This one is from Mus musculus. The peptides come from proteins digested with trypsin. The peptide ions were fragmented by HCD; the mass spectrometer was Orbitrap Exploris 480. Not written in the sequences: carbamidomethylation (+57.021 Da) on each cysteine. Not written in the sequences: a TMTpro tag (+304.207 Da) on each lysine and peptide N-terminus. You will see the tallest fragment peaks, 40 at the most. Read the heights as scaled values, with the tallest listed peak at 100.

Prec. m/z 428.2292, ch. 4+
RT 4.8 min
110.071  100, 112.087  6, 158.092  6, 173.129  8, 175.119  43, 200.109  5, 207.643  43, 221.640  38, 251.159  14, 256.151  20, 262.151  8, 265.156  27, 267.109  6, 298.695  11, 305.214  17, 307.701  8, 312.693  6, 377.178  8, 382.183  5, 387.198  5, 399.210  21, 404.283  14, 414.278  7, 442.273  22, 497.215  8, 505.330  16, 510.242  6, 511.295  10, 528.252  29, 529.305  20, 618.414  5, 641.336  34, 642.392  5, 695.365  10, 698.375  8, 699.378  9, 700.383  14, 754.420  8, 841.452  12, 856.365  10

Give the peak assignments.
110.07  imm(H)
112.09  imm(R-NH3)
158.09  y1-NH3
175.12  y1
305.21  tag ion
377.18  y3
404.28  b1
497.22  y8++
505.33  b2
618.41  b3
856.37  y7

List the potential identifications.
#1 VTIVHNNNHSDR, probability 0.99